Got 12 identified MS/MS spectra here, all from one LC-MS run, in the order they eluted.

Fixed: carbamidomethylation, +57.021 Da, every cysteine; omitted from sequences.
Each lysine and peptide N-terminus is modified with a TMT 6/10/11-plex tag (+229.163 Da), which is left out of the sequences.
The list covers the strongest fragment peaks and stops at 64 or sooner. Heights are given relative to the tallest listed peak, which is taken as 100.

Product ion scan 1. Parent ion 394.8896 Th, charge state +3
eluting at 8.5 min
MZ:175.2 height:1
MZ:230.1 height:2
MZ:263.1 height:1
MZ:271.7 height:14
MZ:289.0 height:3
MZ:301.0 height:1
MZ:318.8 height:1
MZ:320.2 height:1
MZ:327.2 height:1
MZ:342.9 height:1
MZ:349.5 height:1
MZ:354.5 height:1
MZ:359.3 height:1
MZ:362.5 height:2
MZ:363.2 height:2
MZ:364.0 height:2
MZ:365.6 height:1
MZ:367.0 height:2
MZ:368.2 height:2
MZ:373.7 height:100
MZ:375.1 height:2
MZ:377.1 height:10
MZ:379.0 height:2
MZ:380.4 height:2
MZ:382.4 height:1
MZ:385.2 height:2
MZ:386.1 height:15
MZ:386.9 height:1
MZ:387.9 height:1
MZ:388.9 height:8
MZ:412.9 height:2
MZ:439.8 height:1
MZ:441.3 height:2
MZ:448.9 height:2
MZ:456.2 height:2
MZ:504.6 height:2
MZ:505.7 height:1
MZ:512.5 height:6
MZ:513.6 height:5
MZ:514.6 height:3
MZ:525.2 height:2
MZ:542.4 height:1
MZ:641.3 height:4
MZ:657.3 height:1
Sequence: GPGAEGGRPR (secure, 99%)
Fragment matches: 271.7 y5++ | 388.9 precursor-H2O+++ | 448.9 y9++ | 504.6 b9++ | 512.5 b4 | 641.3 b5

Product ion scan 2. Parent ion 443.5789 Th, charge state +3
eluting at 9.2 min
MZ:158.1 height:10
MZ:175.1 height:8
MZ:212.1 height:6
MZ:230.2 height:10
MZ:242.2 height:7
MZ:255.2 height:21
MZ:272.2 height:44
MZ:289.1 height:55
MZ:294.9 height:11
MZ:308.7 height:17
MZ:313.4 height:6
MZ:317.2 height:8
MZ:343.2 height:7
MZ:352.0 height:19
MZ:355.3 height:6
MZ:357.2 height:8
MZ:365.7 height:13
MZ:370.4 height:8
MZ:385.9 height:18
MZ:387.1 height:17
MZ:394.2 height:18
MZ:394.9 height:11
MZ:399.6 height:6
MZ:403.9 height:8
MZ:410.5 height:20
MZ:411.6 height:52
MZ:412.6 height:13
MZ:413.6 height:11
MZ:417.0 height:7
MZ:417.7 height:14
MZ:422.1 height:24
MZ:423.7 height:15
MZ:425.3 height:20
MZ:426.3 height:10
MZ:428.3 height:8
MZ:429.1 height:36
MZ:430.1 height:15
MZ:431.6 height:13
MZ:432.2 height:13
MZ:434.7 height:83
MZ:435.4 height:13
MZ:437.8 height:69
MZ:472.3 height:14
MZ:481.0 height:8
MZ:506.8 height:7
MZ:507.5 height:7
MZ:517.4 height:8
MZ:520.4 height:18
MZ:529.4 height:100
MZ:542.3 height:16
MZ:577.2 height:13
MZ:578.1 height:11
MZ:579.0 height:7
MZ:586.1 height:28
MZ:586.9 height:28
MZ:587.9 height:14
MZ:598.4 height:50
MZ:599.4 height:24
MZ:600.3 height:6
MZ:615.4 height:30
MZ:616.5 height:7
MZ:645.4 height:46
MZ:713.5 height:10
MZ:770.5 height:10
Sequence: RTENGVGNPR (secure, 99%)
Fragment matches: 158.1 y1-NH3 | 175.1 y1 | 255.2 y2-NH3 | 272.2 y2 | 308.7 b3++ | 357.2 y7++ | 365.7 b4++ | 394.2 b5++ | 422.1 y8++ | 437.8 precursor-H2O+++ | 472.3 y9++ or b7++ | 529.4 b8++ | 542.3 y5 | 598.4 b3-H2O | 713.5 y7

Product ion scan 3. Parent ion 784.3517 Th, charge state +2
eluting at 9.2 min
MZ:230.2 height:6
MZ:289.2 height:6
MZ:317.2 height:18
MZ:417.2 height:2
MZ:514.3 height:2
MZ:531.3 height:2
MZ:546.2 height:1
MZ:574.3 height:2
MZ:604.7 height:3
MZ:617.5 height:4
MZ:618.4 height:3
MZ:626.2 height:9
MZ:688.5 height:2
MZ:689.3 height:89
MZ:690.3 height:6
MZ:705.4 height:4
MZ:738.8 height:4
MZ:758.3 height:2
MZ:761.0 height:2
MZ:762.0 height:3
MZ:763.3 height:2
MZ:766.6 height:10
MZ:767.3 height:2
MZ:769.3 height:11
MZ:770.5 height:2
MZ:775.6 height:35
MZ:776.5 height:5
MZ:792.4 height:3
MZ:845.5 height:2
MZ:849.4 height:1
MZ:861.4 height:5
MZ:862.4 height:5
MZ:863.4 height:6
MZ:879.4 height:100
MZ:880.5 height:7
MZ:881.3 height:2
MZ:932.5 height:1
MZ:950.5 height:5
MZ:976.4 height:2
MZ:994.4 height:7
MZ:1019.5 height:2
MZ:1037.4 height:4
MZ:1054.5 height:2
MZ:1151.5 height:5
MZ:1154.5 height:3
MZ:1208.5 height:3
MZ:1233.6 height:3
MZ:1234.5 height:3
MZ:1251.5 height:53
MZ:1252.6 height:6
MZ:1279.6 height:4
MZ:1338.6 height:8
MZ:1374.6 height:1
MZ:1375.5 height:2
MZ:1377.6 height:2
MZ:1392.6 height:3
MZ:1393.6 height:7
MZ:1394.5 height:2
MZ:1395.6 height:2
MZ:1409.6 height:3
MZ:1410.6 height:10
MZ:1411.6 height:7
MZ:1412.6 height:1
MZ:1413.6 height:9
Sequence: SPCDSSSSNGANR (secure, 99%)
Fragment matches: 317.2 b1 | 417.2 y4 | 531.3 y5 | 574.3 b3 | 626.2 y12++ | 689.3 b4 | 690.3 b4 13C | 705.4 y7 | 775.6 precursor-H2O++ | 792.4 y8 | 861.4 y9-H2O | 863.4 b6 | 879.4 y9 | 880.5 y9 13C | 932.5 b7-H2O | 950.5 b7 | 976.4 y10-H2O | 994.4 y10 | 1019.5 b8-H2O | 1037.4 b8 | 1151.5 b9 | 1154.5 y11 | 1208.5 b10 | 1233.6 y12-H2O | 1234.5 y12-NH3 | 1251.5 y12 | 1252.6 y12 13C | 1279.6 b11 | 1375.5 b12-H2O | 1393.6 b12 | 1394.5 b12 13C

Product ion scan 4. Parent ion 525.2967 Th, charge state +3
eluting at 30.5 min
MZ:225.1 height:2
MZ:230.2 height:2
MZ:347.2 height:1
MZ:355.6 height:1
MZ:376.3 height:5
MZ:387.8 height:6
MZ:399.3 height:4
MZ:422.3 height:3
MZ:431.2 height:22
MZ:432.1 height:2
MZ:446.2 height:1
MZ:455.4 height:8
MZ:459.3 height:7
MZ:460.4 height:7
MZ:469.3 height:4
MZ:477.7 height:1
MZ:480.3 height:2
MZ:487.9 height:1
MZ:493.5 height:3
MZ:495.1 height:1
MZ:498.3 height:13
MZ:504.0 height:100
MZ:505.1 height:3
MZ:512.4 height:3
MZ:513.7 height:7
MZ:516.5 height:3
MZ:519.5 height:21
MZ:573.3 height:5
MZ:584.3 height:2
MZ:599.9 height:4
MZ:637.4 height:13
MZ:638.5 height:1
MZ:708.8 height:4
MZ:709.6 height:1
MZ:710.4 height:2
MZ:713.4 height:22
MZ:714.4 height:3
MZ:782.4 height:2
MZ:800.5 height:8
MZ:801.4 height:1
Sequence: ALVAESHNM[Oxidation]K (secure, 99%)
Fragment matches: 376.3 y1 | 422.3 y5-H2O++ | 431.2 y5++ | 460.4 b7-H2O++ | 469.3 b7++ | 519.5 precursor-H2O+++ | 599.9 b9++ | 637.4 y3 | 638.5 y3 13C | 713.4 b5 | 714.4 b5 13C | 800.5 b6 | 801.4 b6 13C

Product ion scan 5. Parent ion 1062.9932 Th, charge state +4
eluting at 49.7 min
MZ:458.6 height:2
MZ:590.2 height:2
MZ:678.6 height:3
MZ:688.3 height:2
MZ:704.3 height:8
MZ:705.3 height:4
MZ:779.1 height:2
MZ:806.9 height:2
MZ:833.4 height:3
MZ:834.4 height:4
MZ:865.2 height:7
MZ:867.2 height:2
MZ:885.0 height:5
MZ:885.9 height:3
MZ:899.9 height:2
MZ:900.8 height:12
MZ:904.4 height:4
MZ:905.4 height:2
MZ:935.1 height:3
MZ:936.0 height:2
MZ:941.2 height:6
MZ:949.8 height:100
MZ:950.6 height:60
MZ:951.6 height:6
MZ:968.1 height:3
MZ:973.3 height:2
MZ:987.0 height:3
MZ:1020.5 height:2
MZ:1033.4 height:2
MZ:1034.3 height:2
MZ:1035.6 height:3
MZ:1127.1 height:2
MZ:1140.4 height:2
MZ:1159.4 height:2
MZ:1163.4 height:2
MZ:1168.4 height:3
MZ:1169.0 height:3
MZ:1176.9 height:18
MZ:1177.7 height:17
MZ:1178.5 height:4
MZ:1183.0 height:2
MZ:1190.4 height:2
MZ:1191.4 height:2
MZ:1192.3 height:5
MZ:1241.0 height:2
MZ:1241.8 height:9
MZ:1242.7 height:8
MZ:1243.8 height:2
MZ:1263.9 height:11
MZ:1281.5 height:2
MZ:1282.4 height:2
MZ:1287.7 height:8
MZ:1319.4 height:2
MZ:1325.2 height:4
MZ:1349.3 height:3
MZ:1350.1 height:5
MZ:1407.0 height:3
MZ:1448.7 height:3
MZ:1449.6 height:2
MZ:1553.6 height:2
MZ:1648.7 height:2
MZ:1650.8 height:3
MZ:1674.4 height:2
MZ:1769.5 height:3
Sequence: AKQEPEVNGGSGDAVPSGNEVSENM[Oxidation]EEEAENQAESR (probable, 90%)
Fragment matches: 704.3 y6 | 705.3 y6 13C | 806.9 b12++ | 833.4 y7 | 885.0 y15++ | 904.4 y8 | 905.4 y8 13C | 949.8 b15++ | 1033.4 y9 | 1034.3 y9 13C | 1176.9 y21++ | 1349.3 b23++

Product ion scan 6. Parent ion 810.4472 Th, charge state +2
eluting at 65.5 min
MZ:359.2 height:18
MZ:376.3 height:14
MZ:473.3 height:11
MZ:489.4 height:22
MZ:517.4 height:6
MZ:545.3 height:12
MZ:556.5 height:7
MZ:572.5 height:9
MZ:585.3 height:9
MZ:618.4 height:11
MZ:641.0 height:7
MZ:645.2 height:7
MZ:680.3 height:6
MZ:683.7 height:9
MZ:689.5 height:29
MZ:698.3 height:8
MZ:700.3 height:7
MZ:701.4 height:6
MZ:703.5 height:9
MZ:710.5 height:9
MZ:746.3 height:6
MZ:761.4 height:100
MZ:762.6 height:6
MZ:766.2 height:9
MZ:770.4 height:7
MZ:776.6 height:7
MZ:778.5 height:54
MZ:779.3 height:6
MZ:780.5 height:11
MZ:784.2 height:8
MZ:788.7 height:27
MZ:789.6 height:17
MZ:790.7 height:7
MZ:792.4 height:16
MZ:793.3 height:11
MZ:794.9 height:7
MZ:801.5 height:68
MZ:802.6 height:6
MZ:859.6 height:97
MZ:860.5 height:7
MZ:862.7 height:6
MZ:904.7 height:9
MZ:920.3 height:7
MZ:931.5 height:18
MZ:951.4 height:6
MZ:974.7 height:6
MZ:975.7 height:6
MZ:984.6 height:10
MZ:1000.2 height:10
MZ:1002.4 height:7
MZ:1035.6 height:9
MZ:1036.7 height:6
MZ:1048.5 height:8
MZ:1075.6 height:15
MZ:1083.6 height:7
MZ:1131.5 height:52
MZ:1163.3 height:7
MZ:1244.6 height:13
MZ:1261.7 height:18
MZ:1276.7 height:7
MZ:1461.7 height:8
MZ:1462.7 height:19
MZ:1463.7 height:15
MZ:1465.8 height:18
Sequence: EGETDGIAELK (secure, 99%)
Fragment matches: 359.2 b1 | 376.3 y1 | 489.4 y2 | 517.4 a3 | 545.3 b3 | 618.4 y3 | 689.5 y4 | 761.4 b5 | 801.5 precursor-H2O++ | 859.6 y6 | 860.5 y6 13C | 931.5 b7 | 974.7 y7 | 1002.4 b8 | 1075.6 y8 | 1131.5 b9 | 1244.6 b10 | 1261.7 y10

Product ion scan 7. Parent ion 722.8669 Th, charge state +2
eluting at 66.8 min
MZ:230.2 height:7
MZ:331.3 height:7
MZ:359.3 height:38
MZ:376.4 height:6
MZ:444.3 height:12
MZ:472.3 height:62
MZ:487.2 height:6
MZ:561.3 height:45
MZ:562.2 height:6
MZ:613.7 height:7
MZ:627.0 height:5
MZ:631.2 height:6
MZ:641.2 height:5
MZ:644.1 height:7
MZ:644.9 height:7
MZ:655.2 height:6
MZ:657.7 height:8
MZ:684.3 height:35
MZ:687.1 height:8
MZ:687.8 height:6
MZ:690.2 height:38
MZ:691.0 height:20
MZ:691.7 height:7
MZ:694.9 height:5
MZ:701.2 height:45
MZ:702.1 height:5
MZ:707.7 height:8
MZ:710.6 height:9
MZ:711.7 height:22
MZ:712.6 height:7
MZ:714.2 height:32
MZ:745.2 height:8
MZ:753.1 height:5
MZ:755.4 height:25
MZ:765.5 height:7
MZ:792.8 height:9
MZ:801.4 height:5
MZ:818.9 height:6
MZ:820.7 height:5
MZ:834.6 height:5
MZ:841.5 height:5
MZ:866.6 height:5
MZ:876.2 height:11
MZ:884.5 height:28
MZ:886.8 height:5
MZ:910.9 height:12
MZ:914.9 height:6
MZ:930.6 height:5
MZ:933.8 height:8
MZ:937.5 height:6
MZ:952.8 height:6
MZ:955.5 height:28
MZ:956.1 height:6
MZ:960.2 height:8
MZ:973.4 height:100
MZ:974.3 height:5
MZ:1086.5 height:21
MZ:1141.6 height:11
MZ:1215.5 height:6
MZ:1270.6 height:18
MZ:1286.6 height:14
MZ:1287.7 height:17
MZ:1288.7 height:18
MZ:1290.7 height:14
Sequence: ELPGEEAWER (secure, 99%)
Fragment matches: 331.3 a1 | 359.3 b1 | 444.3 a2 | 472.3 b2 | 487.2 y8++ | 561.3 y4 | 562.2 y4 13C | 690.2 y5 | 714.2 precursor-H2O++ | 755.4 b5 | 801.4 y6-H2O | 876.2 y7 | 884.5 b6 | 937.5 b7-H2O | 955.5 b7 | 973.4 y8 | 974.3 y8 13C | 1086.5 y9 | 1141.6 b8 | 1270.6 b9

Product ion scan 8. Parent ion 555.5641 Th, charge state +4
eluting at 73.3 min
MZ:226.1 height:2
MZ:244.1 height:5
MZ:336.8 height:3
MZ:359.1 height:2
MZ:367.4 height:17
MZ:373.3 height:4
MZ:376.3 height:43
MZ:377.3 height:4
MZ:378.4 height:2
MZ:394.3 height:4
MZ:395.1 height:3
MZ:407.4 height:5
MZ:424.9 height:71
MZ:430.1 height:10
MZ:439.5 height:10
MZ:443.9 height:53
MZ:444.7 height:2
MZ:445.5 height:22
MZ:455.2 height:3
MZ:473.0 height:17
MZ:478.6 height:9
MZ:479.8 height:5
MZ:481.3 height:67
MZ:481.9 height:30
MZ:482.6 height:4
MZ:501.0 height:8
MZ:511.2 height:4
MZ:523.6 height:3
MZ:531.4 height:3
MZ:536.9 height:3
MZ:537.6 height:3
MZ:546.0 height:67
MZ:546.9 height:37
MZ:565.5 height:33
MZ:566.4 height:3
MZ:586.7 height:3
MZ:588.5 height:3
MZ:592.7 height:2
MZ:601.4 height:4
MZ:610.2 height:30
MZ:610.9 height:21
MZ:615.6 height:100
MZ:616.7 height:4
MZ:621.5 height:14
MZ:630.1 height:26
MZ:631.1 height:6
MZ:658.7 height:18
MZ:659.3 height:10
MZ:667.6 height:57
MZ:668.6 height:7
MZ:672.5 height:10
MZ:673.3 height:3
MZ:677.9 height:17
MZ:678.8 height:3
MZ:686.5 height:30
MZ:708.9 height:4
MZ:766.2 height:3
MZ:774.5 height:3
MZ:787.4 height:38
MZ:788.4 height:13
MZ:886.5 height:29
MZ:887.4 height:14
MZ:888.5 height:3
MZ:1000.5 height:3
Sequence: EAELDVNEELDKK (secure, 99%)
Fragment matches: 367.4 y2++ | 376.3 y1 | 377.3 y1 13C | 424.9 y3++ | 430.1 b2 | 443.9 b6++ | 445.5 y7+++ | 478.6 y8+++ | 481.3 y4++ | 501.0 b7++ | 531.4 a3 | 546.0 y5++ | 565.5 b8++ | 610.2 y6++ | 630.1 b9++ | 667.6 y7++ | 672.5 b4 | 673.3 b4 13C | 686.5 b10++ | 774.5 y9++ | 787.4 b5 | 788.4 b5 13C | 886.5 b6 | 887.4 b6 13C | 1000.5 b7

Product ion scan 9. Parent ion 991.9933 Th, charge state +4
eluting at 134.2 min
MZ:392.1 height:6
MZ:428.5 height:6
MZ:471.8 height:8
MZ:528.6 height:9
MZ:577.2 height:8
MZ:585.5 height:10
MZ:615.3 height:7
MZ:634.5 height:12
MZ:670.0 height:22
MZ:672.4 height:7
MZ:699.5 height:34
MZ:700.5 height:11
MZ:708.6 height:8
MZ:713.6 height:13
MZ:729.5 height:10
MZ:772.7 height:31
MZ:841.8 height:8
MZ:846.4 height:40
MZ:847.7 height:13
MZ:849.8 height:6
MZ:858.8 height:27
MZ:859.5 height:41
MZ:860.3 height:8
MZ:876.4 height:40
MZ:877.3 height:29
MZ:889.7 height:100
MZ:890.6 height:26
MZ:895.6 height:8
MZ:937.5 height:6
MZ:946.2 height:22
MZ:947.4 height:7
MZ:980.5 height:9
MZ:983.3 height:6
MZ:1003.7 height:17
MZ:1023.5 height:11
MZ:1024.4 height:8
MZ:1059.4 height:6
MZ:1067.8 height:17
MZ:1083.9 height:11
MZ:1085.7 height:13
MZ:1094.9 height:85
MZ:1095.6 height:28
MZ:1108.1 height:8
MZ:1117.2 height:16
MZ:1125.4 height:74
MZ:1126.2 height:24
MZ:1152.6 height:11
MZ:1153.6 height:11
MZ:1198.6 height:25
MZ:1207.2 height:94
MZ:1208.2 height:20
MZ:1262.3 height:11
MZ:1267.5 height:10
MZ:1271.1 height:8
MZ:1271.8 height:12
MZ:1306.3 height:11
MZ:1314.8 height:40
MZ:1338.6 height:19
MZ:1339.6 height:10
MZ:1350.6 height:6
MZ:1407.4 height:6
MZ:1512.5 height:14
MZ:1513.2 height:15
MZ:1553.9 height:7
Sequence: GQEAGGFFEDASQYDENLSFQDMNLSRPLLK (secure, 99%)
Fragment matches: 428.5 y5++ | 471.8 y6++ | 528.6 y7++ | 585.5 y8++ or y3-NH3 | 615.3 b4 | 634.5 b10++ | 670.0 b11++ | 672.4 b5 | 699.5 y4 | 700.5 y4 13C | 708.6 y10++ | 729.5 b6 | 772.7 y11++ | 846.4 y12++ | 847.7 y19+++ | 876.4 b7 | 877.3 b7 13C | 889.7 y13++ | 946.2 y14++ | 1023.5 b8 | 1024.4 b8 13C | 1067.8 y16++ | 1085.7 b18-H2O++ | 1094.9 b18++ | 1125.4 y17++ | 1152.6 b9 | 1267.5 b10 | 1271.1 y19++ | 1338.6 b11 | 1339.6 b11 13C | 1407.4 y22++ | 1512.5 b25++ | 1553.9 b13

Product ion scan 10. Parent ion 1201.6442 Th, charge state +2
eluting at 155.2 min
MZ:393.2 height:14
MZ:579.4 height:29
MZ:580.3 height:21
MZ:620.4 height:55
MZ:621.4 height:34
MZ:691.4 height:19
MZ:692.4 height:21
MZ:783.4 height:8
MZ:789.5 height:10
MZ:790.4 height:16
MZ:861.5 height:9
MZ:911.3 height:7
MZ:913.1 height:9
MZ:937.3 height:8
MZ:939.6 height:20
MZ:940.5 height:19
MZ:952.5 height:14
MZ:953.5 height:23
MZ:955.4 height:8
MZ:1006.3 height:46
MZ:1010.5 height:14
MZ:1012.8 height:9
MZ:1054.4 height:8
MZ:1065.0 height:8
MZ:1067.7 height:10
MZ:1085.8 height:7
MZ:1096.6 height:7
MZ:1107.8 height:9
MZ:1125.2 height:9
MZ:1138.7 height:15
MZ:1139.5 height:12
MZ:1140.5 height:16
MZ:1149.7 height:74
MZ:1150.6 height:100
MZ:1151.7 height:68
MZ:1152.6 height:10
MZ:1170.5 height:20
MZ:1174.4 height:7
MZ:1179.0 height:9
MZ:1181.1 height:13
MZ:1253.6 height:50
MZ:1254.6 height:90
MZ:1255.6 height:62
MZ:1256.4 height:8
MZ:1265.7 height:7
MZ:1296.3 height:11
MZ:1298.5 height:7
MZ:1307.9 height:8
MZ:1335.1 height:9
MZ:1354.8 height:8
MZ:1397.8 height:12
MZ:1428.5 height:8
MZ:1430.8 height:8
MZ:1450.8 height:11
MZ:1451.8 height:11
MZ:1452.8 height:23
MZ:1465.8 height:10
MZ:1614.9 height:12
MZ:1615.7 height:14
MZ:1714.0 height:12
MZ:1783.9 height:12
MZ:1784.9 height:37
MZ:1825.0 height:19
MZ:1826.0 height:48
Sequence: YWPLYGEDPITFAPFK (secure, 99%)
Fragment matches: 393.2 b1 | 579.4 b2 | 620.4 y3 | 691.4 y4 | 789.5 b4 | 939.6 y6 | 952.5 b5 | 1138.7 b7 | 1139.5 b7 13C | 1149.7 y8 | 1253.6 b8 | 1450.8 y11 | 1451.8 y11 13C

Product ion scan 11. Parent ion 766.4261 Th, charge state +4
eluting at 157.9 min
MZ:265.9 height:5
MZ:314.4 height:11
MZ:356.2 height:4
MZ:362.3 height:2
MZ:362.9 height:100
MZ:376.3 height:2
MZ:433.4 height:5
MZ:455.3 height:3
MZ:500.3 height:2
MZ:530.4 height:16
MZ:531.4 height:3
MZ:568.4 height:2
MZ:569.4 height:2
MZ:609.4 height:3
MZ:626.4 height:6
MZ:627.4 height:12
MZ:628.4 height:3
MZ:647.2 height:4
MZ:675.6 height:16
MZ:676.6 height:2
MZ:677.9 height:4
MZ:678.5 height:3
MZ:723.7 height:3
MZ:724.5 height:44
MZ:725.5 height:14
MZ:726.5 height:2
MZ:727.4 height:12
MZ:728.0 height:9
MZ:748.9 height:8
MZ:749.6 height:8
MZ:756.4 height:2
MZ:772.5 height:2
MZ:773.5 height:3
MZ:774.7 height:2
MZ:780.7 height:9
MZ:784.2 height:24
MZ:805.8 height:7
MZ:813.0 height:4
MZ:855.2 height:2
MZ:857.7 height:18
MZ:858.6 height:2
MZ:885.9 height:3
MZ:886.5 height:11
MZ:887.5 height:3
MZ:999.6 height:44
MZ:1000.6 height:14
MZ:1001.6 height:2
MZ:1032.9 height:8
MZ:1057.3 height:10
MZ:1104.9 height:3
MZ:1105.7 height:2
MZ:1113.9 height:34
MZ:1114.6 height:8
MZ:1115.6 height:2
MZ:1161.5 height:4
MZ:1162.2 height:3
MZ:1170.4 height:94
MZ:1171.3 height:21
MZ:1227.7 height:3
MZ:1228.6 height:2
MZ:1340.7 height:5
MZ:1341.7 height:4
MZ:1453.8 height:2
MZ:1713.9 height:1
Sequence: QEGLDGGLPEEVLFGNLDLLPPPGK (secure, 99%)
Fragment matches: 265.9 y3++ | 314.4 y4++ | 362.9 y5++ | 376.3 y1 | 433.4 y2 | 530.4 y3 | 531.4 y3 13C | 609.4 y4-H2O | 627.4 y4 | 628.4 y4 13C | 647.2 y10++ | 675.6 y11++ | 677.9 b11++ | 724.5 y5 | 725.5 y5 13C | 727.4 b12++ | 748.9 y12++ | 772.5 b5 | 784.2 b13++ | 805.8 y13++ | 857.7 b14++ | 886.5 b7 | 887.5 b7 13C | 999.6 b8 or b17++ | 1032.9 y17++ | 1057.3 b18++ | 1113.9 b19++ | 1170.4 b20++ | 1453.8 b12 | 1713.9 b14

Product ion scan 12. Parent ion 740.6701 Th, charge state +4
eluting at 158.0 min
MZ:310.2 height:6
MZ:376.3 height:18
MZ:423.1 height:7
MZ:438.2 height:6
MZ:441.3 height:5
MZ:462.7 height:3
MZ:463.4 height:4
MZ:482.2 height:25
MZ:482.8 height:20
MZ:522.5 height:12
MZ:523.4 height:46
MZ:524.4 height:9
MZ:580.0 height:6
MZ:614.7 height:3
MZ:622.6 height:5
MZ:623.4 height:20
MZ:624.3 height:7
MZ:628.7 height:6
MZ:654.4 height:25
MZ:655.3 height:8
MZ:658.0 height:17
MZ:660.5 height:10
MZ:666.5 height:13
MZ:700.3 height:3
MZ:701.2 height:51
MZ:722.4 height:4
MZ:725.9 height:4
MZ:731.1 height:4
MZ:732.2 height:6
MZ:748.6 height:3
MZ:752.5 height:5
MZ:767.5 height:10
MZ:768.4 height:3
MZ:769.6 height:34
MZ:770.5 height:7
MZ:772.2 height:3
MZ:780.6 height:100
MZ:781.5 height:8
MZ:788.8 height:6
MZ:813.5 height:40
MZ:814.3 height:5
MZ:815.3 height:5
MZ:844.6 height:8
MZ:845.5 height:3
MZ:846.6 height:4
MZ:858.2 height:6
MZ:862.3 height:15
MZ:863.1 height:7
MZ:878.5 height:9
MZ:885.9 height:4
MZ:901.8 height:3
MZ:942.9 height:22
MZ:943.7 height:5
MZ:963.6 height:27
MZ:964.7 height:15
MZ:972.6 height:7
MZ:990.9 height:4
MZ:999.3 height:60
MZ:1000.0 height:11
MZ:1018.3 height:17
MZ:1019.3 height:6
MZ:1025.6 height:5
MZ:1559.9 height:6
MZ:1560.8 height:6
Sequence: VTTELAQADSSQVPNLIPVLMFK (secure, 99%)
Fragment matches: 376.3 y1 | 482.2 y6++ | 522.5 b8++ | 523.4 y2 | 524.4 y2 13C | 623.4 b10++ | 654.4 y3 | 655.3 y3 13C | 658.0 b11-H2O++ | 660.5 b4 | 701.2 y10++ | 767.5 y4 | 768.4 y4 13C | 780.6 b13++ | 844.6 b6 | 845.5 b6 13C | 858.2 y13++ | 901.8 y14++ | 942.9 b16++ | 963.6 y6 | 964.7 y6 13C | 972.6 b7 | 999.3 b17++ | 1025.6 b8-H2O | 1559.9 b13 | 1560.8 b13 13C

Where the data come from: Sample: Homo sapiens. Sample details: fraction: 5. Proteins were proteolysed with trypsin. MS2 spectra: CID, acquired on Orbitrap Fusion Lumos. Fragment tolerance: 0.5 m/z.